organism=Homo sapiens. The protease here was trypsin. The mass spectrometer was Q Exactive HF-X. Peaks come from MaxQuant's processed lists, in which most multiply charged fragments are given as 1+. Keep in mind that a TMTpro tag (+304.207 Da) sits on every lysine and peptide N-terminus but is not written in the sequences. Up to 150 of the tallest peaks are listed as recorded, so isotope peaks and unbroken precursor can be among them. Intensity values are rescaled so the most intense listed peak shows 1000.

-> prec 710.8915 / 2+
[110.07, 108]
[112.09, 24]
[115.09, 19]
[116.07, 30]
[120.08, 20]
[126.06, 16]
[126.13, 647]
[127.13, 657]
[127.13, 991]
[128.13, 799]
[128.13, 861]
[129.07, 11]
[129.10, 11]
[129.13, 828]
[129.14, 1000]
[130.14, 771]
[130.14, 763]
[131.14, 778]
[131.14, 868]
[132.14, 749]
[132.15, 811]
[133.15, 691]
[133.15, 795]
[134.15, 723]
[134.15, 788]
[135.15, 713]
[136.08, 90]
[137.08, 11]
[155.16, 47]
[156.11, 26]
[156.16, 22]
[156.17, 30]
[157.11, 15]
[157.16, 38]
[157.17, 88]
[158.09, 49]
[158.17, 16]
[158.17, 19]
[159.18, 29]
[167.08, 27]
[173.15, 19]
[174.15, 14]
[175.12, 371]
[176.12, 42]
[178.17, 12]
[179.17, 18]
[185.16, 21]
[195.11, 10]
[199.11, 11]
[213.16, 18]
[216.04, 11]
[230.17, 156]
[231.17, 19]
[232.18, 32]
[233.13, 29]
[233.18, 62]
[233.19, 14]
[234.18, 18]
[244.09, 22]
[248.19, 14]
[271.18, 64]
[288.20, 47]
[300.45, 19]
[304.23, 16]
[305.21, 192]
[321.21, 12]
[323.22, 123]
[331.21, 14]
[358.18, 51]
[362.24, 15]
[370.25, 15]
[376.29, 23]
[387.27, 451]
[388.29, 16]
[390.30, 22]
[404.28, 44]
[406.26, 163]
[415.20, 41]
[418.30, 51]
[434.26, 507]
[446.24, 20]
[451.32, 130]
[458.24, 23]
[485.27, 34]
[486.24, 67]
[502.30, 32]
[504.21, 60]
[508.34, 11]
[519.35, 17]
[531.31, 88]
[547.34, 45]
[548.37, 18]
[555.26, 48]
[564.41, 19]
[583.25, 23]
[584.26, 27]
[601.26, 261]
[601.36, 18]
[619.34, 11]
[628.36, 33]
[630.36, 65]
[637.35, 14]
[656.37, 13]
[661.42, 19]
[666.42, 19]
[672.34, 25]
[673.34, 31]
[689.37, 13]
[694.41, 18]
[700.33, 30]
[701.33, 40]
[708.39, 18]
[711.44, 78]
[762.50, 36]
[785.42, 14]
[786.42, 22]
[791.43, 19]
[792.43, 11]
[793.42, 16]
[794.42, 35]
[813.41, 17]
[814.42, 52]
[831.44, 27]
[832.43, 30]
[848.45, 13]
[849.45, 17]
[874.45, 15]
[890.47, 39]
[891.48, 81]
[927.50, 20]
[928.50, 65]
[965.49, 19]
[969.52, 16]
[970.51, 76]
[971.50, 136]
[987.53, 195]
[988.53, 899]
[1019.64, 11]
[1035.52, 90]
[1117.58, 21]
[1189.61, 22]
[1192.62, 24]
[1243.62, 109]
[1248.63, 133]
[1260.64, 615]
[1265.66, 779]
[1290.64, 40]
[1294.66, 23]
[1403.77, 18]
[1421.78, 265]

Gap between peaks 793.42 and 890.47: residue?
Gap of 97.05 observed, consistent with residue mass 97.05 for proline (P).

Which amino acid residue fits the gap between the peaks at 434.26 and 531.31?
Spacing 97.05 -> proline (P), residue mass 97.05.

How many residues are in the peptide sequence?
Peptide length = 10 residues.

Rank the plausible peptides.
{"EPPYGADVLR": "99%"}

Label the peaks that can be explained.
  112.09 imm R-NH3
  126.13 reporter
  127.13 reporter
  127.13 reporter
  128.13 reporter
  128.13 reporter
  129.13 reporter
  129.14 reporter
  130.14 reporter
  130.14 reporter
  131.14 reporter
  131.14 reporter
  132.14 reporter
  132.15 reporter
  133.15 reporter
  133.15 reporter
  134.15 reporter
  134.15 reporter
  135.15 reporter
  136.08 imm Y
  137.08 imm Y 13C
  157.11 y1-H2O
  158.09 y1-NH3
  175.12 y1
  176.12 y1 13C
  244.09 GAD internal
  271.18 y2-NH3
  288.20 y2
  305.21 intact tag
  358.18 PPY internal
  370.25 y3-NH3
  387.27 y3
  406.26 a1
  415.20 PPYG internal
  434.26 b1
  485.27 y4-NH3
  486.24 PPYGA internal
  502.30 y4
  504.21 PYGAD internal
  531.31 b2
  601.26 PPYGAD internal
  628.36 b3
  630.36 y6
  791.43 b4
  792.43 b4 13C
  793.42 y7
  848.45 b5
  890.47 y8
  969.52 y9-H2O
  987.53 y9

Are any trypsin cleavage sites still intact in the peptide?
None were missed.